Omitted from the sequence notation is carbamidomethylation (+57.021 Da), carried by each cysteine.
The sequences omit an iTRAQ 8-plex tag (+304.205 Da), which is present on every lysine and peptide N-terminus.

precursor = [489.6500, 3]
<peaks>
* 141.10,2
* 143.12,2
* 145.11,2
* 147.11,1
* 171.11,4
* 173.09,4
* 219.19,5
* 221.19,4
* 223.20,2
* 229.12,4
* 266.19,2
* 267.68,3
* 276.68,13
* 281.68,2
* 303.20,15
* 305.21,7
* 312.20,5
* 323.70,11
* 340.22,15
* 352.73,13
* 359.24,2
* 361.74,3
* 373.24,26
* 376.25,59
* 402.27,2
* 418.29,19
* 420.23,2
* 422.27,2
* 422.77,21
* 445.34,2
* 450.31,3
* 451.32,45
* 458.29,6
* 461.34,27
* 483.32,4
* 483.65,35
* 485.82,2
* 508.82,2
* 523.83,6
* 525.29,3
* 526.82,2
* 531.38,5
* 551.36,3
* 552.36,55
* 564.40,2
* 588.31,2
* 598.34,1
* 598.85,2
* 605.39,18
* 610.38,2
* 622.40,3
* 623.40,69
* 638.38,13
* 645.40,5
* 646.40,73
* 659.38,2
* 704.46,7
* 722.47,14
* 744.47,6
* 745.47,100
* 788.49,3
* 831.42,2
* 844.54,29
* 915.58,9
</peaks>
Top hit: ILDVVATK
Estimated confidence: very high, 99%
Molecular formula: C53[13C]14H119N15[15N]2O18; Calculated monoisotopic mass: 1465.9329 Da; Share of listed intensity explained: 68%; Bond coverage: 7 of 7; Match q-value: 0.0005; From protein: Fructose-1,6-bisphosphatase, cytosolic (FBPC1, B7FPX3); Measured neutral mass: 1465.928 Da; Order not shown by the fragments: none
Peak identities:
mz,ion
745.47,b(4)
646.40,b(3)
623.40,y(3)
552.36,y(2)
451.32,y(1)
483.65,precursor-H2O^3+
844.54,b(5)
418.29,b(1)
605.39,y(3)-H2O
303.20,y(3)-H2O^2+
722.47,y(4)
352.73,y(4)-H2O^2+
276.68,y(2)^2+
915.58,b(6)
305.21,cleaved tag
704.46,y(4)-H2O
531.38,b(2)
312.20,y(3)^2+
173.09,internal AT
171.11,internal VA
229.12,internal LD
361.74,y(4)^2+
267.68,y(2)-H2O^2+
143.12,internal VA-CO

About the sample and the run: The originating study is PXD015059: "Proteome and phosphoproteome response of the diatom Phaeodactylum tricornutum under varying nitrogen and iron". Organism(s): Phaeodactylum tricornutum. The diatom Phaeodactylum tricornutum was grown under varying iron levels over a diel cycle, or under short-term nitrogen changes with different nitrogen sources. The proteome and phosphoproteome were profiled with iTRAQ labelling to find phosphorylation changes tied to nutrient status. The sample: material: cells. Digest: trypsin. Note that the instrument was LTQ Orbitrap Velos.